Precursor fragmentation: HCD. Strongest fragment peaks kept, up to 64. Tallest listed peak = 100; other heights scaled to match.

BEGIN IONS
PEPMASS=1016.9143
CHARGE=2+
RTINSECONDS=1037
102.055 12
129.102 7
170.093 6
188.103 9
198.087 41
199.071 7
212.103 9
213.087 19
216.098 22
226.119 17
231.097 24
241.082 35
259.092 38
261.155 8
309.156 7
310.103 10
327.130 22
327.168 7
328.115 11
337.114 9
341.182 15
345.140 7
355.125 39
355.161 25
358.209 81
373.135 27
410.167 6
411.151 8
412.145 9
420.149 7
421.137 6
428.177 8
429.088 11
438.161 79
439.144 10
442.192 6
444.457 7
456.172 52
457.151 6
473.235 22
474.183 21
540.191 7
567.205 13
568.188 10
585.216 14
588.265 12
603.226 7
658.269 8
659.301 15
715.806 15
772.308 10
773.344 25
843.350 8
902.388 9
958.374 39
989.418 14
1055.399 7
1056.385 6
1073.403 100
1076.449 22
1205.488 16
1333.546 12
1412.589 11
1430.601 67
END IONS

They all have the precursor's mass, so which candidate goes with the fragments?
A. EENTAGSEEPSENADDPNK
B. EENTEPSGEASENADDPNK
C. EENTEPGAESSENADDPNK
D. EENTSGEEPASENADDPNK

C.

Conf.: 0.99
Labelled peaks:
- a1, 102.055
- y1-H2O, 129.102
- int(NT-CO), 188.103
- int(NT-H2O), 198.087
- int(PN), 212.103
- int(DP), 213.087
- int(NT), 216.098
- int(PGA), 226.119
- a2, 231.097
- b2-H2O, 241.082
- b2, 259.092
- y2, 261.155
- int(DPN), 327.130
- int(DDP), 328.115
- y3-NH3, 341.182
- a3, 345.140
- b3-H2O, 355.125
- int(EPGA), 355.161
- y3, 358.209
- b3, 373.135
- int(NTEP), 442.192
- b4-H2O, 456.172
- y4, 473.235
- b4, 474.183
- b5-H2O, 585.216
- y5, 588.265
- b5, 603.226
- y13-H2O++, 658.269
- y6, 659.301
- y14++, 715.806
- y7, 773.344
- y8, 902.388
- y9, 989.418
- y10, 1076.449
- y11, 1205.488
- y13, 1333.546
- y14-H2O, 1412.589
- y14, 1430.601